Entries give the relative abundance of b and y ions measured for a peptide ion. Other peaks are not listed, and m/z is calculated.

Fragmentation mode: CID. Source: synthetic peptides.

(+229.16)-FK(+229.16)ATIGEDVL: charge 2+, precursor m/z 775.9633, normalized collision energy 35
510.336 3 b5++
538.847 1 b6++
603.368 9 b7++
660.882 100 b8++
710.416 28 b9++
734.497 1 b2+
906.581 1 b4+
1019.665 1 b5+

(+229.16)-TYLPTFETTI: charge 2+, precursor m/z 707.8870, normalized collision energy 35
233.150 12 y2+
463.240 12 y4+
607.365 100 b3+
610.308 12 y5+
805.466 25 b5+
808.409 75 y7+
952.534 38 b6+
1081.577 50 b7+
1182.624 50 b8+

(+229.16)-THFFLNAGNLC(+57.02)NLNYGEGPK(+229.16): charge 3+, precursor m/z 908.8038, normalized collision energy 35
376.276 9 y1+
381.710 2 b4++
440.242 1 y6++
468.277 3 b2+
473.328 18 y2+
495.274 5 b6++
530.350 43 y3+
553.806 1 y8++
559.303 4 b8++
610.827 2 y9++
615.345 6 b3+
616.325 19 b9++
659.393 13 y4+
672.867 29 b10++
690.843 4 y10++
716.414 63 y5+
747.385 3 y11++
752.882 14 b11++
762.414 6 b4+
804.406 2 y12++
809.904 29 b12++
832.917 2 y13++
866.446 77 b13++
868.435 7 y14++
875.498 12 b5+
879.477 31 y6+
923.467 32 b14++
925.457 2 y15++
981.999 5 y16++
989.541 9 b6+
993.520 38 y7+
1004.999 100 b15++
1033.509 21 b16++
1055.533 1 y17++
1060.578 8 b7+
1098.031 82 b17++
1106.604 9 y8+
1117.599 8 b8+
1126.541 33 b18++
1129.067 2 y18++
1175.068 1 b19++
1197.597 1 y19++
1220.647 10 y9+
1231.642 6 b9+
1344.726 8 b10+
1380.678 12 y10+
1493.762 1 y11+
1504.757 3 b11+
1618.800 1 b12+
1664.826 1 y13+
1731.884 2 b13+

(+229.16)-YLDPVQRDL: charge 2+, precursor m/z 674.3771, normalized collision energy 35
393.234 3 b1+
506.318 3 b2+
551.316 5 b7++
608.830 27 b8++
621.345 100 b3+
630.357 3 y5+
727.410 95 y6+
817.466 2 b5+
842.437 1 y7+
945.524 1 b6+
955.521 2 y8+

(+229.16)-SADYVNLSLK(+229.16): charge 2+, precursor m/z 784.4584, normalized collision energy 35
317.202 8 b1+
376.276 26 y1+
388.239 9 b2+
489.360 15 y2+
503.266 100 b3+
576.392 33 y3+
666.330 28 b4+
689.476 15 y4+
765.398 23 b5+
803.519 30 y5+
879.441 24 b6+
902.587 19 y6+
992.525 19 b7+
1065.651 74 y7+
1079.557 12 b8+
1180.677 10 y8+
1192.641 7 b9+
1251.715 7 y9+

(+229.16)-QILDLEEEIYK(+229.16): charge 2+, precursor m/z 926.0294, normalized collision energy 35
358.229 23 b1+
376.276 18 y1+
471.313 23 b2+
539.339 33 y2+
584.397 17 b3+
652.423 21 y3+
699.424 100 b4+
781.466 19 y4+
812.508 19 b5+
910.508 24 y5+
941.551 18 b6+
1039.551 17 y6+
1070.593 16 b7+
1152.635 73 y7+
1199.636 25 b8+
1267.662 28 y8+
1312.720 21 b9+
1380.746 25 y9+
1475.783 12 b10+
1493.830 23 y10+

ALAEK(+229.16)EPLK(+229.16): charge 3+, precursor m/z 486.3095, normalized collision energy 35
185.128 5 b2+
245.184 2 y2++
256.166 3 b3+
293.710 60 y3++
358.231 7 y4++
371.737 16 b5++
376.276 21 y1+
385.208 6 b4+
436.258 100 b6++
489.360 1 y2+
536.860 17 y5++
541.326 13 b8++
586.413 89 y3+
601.381 8 y6++
636.900 10 y7++
715.455 9 y4+
742.466 3 b5+
871.509 16 b6+

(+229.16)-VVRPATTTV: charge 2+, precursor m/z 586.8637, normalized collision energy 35
219.134 17 y2+
320.182 5 y3+
329.239 32 b1+
341.234 3 b4++
376.753 8 b5++
421.229 1 y4+
427.276 22 b6++
428.307 23 b2+
477.800 31 b7++
492.266 12 y5+
528.324 100 b8++
745.420 19 y7+
752.498 4 b5+
844.489 66 y8+
853.546 10 b6+
954.593 15 b7+
1055.641 5 b8+

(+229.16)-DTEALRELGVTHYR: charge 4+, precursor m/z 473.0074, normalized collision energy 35
175.119 7 y1+
238.124 25 y3++
288.648 28 y4++
338.182 37 y2+
345.197 8 b1+
366.693 2 y6++
377.540 2 y9+++
415.235 1 y10+++
423.235 5 y7++
438.914 39 y11+++
446.245 6 b2+
458.258 13 b6++
475.241 2 y3+
515.611 5 y13+++
517.949 6 b12+++
522.780 18 b7++
565.807 3 y9++
572.304 4 b13+++
575.287 15 b3+
576.289 35 y4+
579.322 12 b8++
607.833 82 b9++
622.349 4 y10++
646.325 4 b4+
657.867 100 y11++
675.357 1 y5+
707.891 32 b11++
722.389 1 y12++
732.379 2 y6+
772.913 1 y13++

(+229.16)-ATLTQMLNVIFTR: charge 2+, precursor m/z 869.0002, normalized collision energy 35
301.207 30 b1+
375.219 8 y6++
402.255 57 b2+
423.235 24 y3+
497.281 16 y8++
515.339 38 b3+
536.319 30 y4+
611.834 8 y10++
616.387 30 b4+
635.388 19 y5+
668.376 3 y11++
718.900 11 y12++
744.445 59 b5+
749.430 43 y6+
862.515 11 y7+
875.486 35 b6+
988.570 24 b7+
993.555 51 y8+
1102.613 41 b8+
1121.614 51 y9+
1201.681 49 b9+
1222.661 100 y10+
1314.765 51 b10+
1335.745 51 y11+
1436.793 73 y12+
1461.834 11 b11+
1562.881 16 b12+

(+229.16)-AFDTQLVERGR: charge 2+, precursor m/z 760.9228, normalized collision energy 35
232.140 3 y2+
301.207 7 b1+
388.242 9 y3+
429.251 1 y7++
448.276 7 b2+
479.775 10 y8++
517.284 2 y4+
537.289 3 y9++
563.303 100 b3+
610.823 2 y10++
616.353 3 y5+
645.356 8 b9++
664.350 3 b4+
673.867 22 b10++
729.437 41 y6+
792.409 6 b5+
857.495 2 y7+
905.493 6 b6+
958.543 60 y8+
1004.561 8 b7+
1073.570 2 y9+
1133.604 17 b8+
1220.638 2 y10+
1289.705 4 b9+
1346.727 7 b10+

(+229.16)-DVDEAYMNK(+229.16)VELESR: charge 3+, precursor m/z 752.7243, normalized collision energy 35
262.151 19 y2+
345.197 12 b1+
391.194 1 y3+
444.266 5 b2+
504.278 16 y4+
545.327 11 y7++
559.292 49 b3+
602.348 7 y8++
633.320 7 y5+
667.869 3 y9++
688.335 17 b4+
732.389 18 y6+
759.372 11 b5+
762.892 19 b9++
784.919 26 y11++
812.426 21 b10++
849.440 63 y12++
876.948 53 b11++
906.954 10 y13++
922.436 11 b6+
933.490 24 b12++
956.488 22 y14++
998.011 100 b13++
1041.527 28 b14++
1053.476 6 b7+
1089.646 1 y7+
1167.519 4 b8+
1203.689 3 y8+
1334.730 2 y9+
1497.793 1 y10+